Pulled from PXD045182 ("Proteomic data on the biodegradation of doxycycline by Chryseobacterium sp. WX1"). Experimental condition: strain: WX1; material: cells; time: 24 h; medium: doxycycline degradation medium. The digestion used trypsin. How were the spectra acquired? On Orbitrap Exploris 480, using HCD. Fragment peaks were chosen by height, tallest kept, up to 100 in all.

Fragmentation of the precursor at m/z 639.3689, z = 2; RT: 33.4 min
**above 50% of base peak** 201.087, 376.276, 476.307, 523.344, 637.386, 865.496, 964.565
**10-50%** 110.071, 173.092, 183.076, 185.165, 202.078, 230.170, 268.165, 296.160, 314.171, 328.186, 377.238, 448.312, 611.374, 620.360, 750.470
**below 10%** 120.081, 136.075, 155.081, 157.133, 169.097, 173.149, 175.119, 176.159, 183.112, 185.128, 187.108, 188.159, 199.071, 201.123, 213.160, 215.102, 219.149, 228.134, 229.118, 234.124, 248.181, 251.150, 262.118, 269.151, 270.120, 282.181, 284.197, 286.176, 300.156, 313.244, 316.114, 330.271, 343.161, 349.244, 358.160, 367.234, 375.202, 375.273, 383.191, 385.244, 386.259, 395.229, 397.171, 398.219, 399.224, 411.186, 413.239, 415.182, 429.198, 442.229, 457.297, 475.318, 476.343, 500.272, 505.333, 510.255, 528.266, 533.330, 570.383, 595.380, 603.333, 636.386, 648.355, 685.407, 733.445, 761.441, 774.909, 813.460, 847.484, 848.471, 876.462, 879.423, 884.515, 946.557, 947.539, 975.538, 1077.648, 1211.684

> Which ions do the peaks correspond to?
{"y1": 376.276, "y2": 523.344, "y3": 637.386, "y4": 750.470, "y5": 865.496, "y6": 964.565, "y7": 1077.648, "b2": 201.087, "b3": 314.171, "b4": 413.239, "b5": 528.266, "y2-H2O": 505.333, "y3-NH3": 620.360, "y4-NH3": 733.445, "y5-H2O": 847.484, "y5-NH3": 848.471, "y6-H2O": 946.557, "y6-NH3": 947.539, "b2-H2O": 183.076, "b3-H2O": 296.160, "b4-H2O": 395.229, "b5-H2O": 510.255, "a2": 173.092, "a3": 286.176, "a4": 385.244, "a5": 500.272, "int AI-CO": 157.133, "int AI": 185.128, "int IV-CO": 185.165, "int VD-CO": 187.108, "int DI-CO": 201.123, "int IV": 213.160, "int VD": 215.102, "int IN": 228.134, "int DI": 229.118, "int NF-CO": 234.124, "int NF": 262.118, "int AIV": 284.197, "int IVD": 328.186, "int DIN": 343.161, "int INF": 375.202, "int AIVD": 399.224, "int VDIN": 442.229, "immonium F": 120.081, "tag ion": 230.170}

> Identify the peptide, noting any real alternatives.
EAIVDINFK(tmt) [99%]

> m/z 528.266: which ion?
The peak at m/z 528.266 is assigned to b5, which represents the first 5 residues (EAIVD), charge 1+.

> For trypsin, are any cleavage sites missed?
No site was missed.

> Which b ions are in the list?
b2, b3, b4 and b5.